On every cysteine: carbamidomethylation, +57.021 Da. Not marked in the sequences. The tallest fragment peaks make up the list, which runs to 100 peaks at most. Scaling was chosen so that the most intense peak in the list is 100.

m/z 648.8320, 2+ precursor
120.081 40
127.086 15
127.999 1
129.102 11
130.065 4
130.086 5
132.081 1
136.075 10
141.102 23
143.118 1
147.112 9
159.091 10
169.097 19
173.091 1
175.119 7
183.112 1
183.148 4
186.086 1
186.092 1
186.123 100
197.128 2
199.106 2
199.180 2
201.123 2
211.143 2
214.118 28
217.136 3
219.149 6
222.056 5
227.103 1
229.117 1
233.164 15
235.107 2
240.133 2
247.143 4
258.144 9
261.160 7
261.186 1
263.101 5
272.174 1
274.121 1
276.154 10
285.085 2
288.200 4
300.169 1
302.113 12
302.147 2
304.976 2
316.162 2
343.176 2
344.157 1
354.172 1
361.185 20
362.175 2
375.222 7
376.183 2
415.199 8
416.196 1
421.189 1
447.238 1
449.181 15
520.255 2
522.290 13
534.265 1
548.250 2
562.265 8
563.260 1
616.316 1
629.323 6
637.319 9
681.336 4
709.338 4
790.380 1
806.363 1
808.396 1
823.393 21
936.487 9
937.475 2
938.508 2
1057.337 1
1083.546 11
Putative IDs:
  NVFIWDFVEK | 99%
Formula: C64H89N13O16
Mass error: -4.3 ppm
Intensity explained: 73%
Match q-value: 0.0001
Marked peaks: 120.081 = Imm-F, 129.102 = y1-H2O, 130.086 = y1-NH3, 147.112 = y1, 159.091 = Imm-W, 186.123 = a2, 201.123 = internal VE-CO, 214.118 = b2, 219.149 = internal VF-CO, 229.117 = internal VE, 233.164 = internal FI-CO, 235.107 = internal DF-CO, 247.143 = internal VF, 258.144 = y2-H2O, 261.160 = internal FI, 263.101 = internal DF, 272.174 = internal IW-CO, 276.154 = y2, 300.169 = internal IW, 302.113 = internal WD, 343.176 = b3-H2O, 344.157 = b3-NH3, 361.185 = b3, 375.222 = y3, 376.183 = internal FVE, 415.199 = internal IWD, 447.238 = internal FIW, 449.181 = internal WDF, 522.290 = y4, 548.250 = internal WDFV, 562.265 = internal FIWD, 637.319 = y5, 806.363 = y6-NH3, 823.393 = y6, 936.487 = y7, 1083.546 = y8

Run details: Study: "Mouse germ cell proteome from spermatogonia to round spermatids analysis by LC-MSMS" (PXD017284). Species sampled: Mus musculus. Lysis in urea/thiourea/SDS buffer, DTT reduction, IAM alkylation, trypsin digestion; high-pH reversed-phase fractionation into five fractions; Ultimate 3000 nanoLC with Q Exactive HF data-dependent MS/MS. The sample: material: male germ cells; fraction: fraction 3. Proteins were digested with trypsin. Fragment spectra were generated by HCD and measured on Q Exactive HF.